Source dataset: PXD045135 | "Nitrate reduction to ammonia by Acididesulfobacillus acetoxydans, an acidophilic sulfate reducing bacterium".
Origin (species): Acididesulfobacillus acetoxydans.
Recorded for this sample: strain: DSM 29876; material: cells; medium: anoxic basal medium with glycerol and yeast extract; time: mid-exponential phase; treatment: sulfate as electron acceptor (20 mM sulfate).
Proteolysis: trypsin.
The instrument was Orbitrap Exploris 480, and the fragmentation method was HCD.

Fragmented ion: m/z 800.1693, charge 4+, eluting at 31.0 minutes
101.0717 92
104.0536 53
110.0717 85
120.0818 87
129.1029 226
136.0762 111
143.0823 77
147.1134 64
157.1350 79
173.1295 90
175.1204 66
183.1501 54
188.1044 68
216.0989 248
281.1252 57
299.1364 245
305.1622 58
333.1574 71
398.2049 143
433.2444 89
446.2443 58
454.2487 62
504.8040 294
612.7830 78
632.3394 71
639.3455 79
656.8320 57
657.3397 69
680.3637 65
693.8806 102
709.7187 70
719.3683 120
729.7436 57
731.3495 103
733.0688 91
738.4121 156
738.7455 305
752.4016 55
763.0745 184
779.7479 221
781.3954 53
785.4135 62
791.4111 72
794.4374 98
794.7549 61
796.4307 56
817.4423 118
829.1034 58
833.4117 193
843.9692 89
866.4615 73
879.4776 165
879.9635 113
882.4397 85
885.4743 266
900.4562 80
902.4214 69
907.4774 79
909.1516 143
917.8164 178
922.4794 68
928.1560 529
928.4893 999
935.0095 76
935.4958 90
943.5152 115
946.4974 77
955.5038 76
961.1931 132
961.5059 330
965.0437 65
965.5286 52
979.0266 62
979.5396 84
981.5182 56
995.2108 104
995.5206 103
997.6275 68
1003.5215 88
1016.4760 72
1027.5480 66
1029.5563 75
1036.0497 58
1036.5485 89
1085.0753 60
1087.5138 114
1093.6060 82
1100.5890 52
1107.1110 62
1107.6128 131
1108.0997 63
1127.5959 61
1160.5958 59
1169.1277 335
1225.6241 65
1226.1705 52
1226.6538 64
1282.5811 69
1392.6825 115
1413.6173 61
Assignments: 147.1134 -> y1 +K, 433.2444 -> y4 +TQG, 632.3394 -> y6 +AQ, 719.3683 -> y7 +S, 833.4117 -> y8 +N, 946.4974 -> y9 +L, 1003.5215 -> y10 +G, 843.9692 -> y17²⁺, 879.4776 -> y18²⁺ +A, 943.5152 -> y19²⁺ +Q, 979.0266 -> y20²⁺ +A, 1036.0497 -> y21²⁺ +N, 995.5206 -> y30³⁺, 143.0823 -> b2 +AA, 900.4562 -> b10, 129.1029 -> y1-H2O, 928.4893 -> y9-H2O, 935.0095 -> y19-NH3²⁺, 1027.5480 -> y21-NH3²⁺, 781.3954 -> b9-H2O, 882.4397 -> b10-H2O, 981.5182 -> b11-H2O, 101.0717 -> imm Q, 1036.5485 -> y21²⁺ iso1
Sequence: AAAGEQTGLTVQNAQAALKTAQAGLNSAQTQGK
Probability: 90%
Elemental formula: C132H225N43O49
Calculated monoisotopic mass: 3196.6436 Da
Error: +1.4 ppm
Intensity explained: 28%
Bond coverage: 15 of 32